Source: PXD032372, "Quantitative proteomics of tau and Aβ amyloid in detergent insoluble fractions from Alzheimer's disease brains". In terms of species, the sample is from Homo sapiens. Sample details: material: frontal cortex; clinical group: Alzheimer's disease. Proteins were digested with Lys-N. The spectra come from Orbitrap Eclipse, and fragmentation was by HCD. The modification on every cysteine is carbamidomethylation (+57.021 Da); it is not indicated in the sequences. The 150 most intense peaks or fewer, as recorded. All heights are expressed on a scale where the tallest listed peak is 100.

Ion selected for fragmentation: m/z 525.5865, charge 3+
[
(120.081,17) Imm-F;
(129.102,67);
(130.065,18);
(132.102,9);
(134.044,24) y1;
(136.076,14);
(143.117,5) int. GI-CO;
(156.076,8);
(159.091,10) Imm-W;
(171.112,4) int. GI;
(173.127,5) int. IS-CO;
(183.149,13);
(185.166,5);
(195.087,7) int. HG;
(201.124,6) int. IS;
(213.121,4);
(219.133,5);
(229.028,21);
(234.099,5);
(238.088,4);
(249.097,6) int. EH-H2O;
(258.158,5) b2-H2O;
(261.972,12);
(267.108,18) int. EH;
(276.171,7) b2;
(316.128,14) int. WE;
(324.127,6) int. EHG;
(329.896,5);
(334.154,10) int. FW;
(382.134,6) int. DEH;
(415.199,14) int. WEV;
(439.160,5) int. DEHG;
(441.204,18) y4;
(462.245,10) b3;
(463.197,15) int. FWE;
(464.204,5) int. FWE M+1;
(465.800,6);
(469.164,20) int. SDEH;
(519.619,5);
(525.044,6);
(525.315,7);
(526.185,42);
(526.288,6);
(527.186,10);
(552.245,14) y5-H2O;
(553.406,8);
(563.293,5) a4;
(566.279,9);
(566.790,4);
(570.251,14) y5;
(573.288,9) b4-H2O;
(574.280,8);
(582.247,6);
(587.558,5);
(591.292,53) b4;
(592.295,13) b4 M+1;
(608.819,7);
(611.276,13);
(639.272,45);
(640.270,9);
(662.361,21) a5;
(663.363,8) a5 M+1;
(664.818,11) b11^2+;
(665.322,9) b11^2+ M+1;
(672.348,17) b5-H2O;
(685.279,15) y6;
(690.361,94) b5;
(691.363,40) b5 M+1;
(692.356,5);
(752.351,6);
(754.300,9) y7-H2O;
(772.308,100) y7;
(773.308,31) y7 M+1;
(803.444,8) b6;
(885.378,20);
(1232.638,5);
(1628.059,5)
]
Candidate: KFWEVISDEHGID
Estimated confidence: 0.99
Alternatives: none
PTMs: none; Elemental formula: C72H103N17O23; Precursor error: -2.3 ppm; Explained intensity: 62%; Cleavages seen: 10 of 12; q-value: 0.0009; Measured neutral mass: 1573.738 Da; Peptide ends: one end was not made by the enzyme; Order taken from the database: K1-F2, H10-G11